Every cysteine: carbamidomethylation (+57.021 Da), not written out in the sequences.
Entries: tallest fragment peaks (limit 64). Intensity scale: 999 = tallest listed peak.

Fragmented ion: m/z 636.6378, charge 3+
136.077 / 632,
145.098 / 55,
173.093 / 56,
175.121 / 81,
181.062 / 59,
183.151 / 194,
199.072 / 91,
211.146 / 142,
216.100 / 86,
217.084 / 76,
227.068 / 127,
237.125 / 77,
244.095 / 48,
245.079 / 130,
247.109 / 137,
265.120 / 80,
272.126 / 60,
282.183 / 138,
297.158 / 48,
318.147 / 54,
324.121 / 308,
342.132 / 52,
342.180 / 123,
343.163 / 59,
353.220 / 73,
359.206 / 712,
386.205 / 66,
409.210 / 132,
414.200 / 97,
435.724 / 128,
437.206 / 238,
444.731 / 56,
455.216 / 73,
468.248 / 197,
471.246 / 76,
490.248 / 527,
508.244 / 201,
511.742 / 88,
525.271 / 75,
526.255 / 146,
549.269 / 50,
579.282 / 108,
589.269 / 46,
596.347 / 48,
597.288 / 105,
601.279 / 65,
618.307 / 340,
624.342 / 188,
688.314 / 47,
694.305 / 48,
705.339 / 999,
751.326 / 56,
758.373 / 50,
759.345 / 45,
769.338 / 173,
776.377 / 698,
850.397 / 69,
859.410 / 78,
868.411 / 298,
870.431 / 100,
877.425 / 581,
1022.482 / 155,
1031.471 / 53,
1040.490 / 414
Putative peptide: EDPLAADGVYTASQMPSR 99%
Error: +9.7 ppm
Share of listed intensity explained: 88%
Bonds covered: 14 of 17
Source protein: Cyclic AMP-responsive element-binding protein 3-like protein 1 (CREB3L1, Q96BA8)
Measured neutral mass: 1906.892 Da
Order not shown by the fragments: E1-D2, D7-G8, P16-S17
Peak identities: 175.121 [y1] | 359.206 [y3] | 490.248 [y4] | 618.307 [y5] | 705.339 [y6] | 776.377 [y7] | 877.425 [y8] | 1040.490 [y9] | 245.079 [b2] | 342.132 [b3] | 455.216 [b4] | 526.255 [b5] | 597.288 [b6] | 769.338 [b8] | 868.411 [b9] | 1031.471 [b10] | 342.180 [y3-NH3] | 601.279 [y5-NH3] | 688.314 [y6-NH3] | 758.373 [y7-H2O] | 759.345 [y7-NH3] | 859.410 [y8-H2O] | 1022.482 [y9-H2O] | 511.742 [y9-H2O^2] | 227.068 [b2-H2O] | 324.121 [b3-H2O] | 437.206 [b4-H2O] | 508.244 [b5-H2O] | 579.282 [b6-H2O] | 694.305 [b7-H2O] | 751.326 [b8-H2O] | 850.397 [b9-H2O] | 217.084 [a2] | 145.098 [internal-TA-CO] | 173.093 [internal-TA] | 183.151 [internal-PL-CO] | 211.146 [internal-PL] | 216.100 [internal-SQ] | 237.125 [internal-YT-CO] | 244.095 [internal-ADG] | 247.109 [internal-YT-H2O] | 265.120 [internal-YT] | 272.126 [internal-DGV] | 282.183 [internal-PLA] | 343.163 [internal-ADGV] | 353.220 [internal-PLAA] | 468.248 [internal-PLAAD] | 525.271 [internal-PLAADG] | 136.077 [imm. Y]

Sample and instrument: The biological source of the sample is Homo sapiens. enzyme=trypsin. Frag. method: HCD.